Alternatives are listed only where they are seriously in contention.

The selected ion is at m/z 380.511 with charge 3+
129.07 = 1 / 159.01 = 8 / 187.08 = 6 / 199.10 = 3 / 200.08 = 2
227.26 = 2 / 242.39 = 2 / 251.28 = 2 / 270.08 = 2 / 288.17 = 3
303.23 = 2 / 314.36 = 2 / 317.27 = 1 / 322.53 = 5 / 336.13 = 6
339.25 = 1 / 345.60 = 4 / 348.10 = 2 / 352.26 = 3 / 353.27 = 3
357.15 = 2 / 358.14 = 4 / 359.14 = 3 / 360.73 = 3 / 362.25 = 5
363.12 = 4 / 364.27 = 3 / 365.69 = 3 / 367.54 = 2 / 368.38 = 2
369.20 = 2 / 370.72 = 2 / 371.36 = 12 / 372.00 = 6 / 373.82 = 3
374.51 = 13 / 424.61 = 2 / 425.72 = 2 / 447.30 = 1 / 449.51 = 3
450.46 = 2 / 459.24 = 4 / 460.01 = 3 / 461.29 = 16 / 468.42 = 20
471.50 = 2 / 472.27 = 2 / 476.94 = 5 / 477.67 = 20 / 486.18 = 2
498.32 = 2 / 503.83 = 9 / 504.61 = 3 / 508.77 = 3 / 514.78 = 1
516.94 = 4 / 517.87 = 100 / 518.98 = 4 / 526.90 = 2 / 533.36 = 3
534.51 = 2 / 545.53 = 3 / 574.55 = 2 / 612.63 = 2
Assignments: none made
Possible identities: none found

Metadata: Sampled organism(s): Mus musculus. Recorded for this sample: strain: 4T1; material: extracellular vesicles; treatment: vehicle (cremophor); time: 72 h; medium: EV-depleted medium with 5% FBS. Mass spectrometer: LTQ Orbitrap Elite. Low-resolution MS/MS; allow 0.5 m/z on fragment masses.